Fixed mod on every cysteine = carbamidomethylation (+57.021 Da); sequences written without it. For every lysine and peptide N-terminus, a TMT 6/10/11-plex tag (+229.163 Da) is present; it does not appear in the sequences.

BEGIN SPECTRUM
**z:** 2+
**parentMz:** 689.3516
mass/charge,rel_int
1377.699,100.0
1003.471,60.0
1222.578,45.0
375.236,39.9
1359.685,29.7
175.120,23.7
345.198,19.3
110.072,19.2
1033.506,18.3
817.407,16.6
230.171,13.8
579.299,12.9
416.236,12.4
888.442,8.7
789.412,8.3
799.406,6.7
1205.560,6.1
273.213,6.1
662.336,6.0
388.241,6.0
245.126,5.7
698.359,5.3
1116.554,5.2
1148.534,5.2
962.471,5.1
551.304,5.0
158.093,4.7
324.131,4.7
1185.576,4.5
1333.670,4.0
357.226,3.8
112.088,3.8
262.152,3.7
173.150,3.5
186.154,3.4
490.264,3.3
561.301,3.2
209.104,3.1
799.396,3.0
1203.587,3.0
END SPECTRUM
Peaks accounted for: 175.120 y1 +R, 262.152 y2 +S, 375.236 y3 +L, 490.264 y4 +D, 561.301 y5 +A, 698.359 y6 +H, 799.406 y7 +T, 962.471 y8 +Y, 1033.506 y9 +A, 345.198 b1 +D, 416.236 b2 +A, 579.299 b3 +Y, 817.407 b5 +TH, 888.442 b6 +A, 1003.471 b7 +D, 1116.554 b8 +L, 1203.587 b9 +S, 158.093 y1-NH3, 245.126 y2-NH3, 357.226 y3-H2O, 662.336 b4-H2O, 799.396 b5-H2O, 1185.576 b9-H2O, 388.241 a2, 551.304 a3, 789.412 a5, 1377.699 precursor, 209.104 internal-HA, 324.131 internal-HAD, 110.072 imm H, 112.088 imm R-NH3, 230.171 intact tag
Leading candidate: DAYTHADLSR
Conf.: 0.99
Modified residues: only the fixed ones | Molecular formula: C56[13C]4H93N16[15N]O20 | Error: -0.1 ppm | Explained intensity: 81% | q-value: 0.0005 | Protein match: Ribulose bisphosphate carboxylase large chain, chromosomal (cbbL1, Q0K1E0) | Neutral mass: 1376.689 Da | Stretches of unproven order: none

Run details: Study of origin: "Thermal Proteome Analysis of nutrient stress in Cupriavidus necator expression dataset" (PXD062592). Source organism: Cupriavidus necator H16. The proteins underwent trypsin digestion. These spectra were measured on Q Exactive. Multiply charged fragments may be listed at their singly charged m/z, since the data were charge-deconvoluted.